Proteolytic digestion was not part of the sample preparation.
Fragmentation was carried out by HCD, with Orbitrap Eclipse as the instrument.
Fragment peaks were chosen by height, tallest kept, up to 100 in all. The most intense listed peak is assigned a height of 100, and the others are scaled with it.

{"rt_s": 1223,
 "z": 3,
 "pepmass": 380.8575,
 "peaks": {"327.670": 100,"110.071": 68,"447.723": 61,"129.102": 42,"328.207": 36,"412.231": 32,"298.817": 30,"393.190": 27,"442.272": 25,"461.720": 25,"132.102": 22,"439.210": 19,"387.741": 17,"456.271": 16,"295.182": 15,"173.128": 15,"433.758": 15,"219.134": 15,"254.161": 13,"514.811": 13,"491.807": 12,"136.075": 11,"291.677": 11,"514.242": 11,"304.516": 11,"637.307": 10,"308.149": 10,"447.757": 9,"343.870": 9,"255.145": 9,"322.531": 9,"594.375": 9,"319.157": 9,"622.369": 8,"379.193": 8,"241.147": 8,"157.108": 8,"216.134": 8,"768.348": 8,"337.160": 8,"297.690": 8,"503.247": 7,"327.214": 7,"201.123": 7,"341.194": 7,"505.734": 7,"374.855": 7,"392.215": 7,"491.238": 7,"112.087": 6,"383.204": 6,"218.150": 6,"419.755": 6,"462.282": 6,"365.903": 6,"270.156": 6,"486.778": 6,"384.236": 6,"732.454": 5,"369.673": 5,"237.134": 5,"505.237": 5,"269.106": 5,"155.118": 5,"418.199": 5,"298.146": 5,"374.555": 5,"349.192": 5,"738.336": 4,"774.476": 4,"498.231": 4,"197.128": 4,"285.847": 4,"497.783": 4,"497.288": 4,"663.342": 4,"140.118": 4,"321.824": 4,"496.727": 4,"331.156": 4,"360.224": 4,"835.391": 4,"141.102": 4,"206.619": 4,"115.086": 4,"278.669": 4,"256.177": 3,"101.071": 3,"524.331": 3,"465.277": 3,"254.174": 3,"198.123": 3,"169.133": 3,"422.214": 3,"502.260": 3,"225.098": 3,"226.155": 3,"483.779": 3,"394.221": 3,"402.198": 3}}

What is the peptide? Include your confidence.
RPERDMHSL (confidence 0.99)

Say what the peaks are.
{"110.07": "immonium H", "112.09": "immonium R-NH3", "132.10": "y1", "201.12": "y2-H2O", "219.13": "y2", "237.13": "b2-NH3", "254.16": "b2", "270.16": "b4^2+", "319.16": "b5-NH3^2+", "327.67": "b5^2+", "374.86": "precursor-H2O^3+", "383.20": "b3", "393.19": "b6^2+", "461.72": "b7^2+", "496.73": "b8-NH3^2+", "498.23": "internal-PERD", "505.24": "b8^2+", "505.73": "b8^2+ iso1", "637.31": "b5-NH3", "768.35": "b6-NH3"}

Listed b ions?
b2, b3, b4, b5, b6, b7 and b8.

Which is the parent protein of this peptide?
Disrupted in schizophrenia 1 protein (DISC1, Q9NRI5), residues 286 to 294.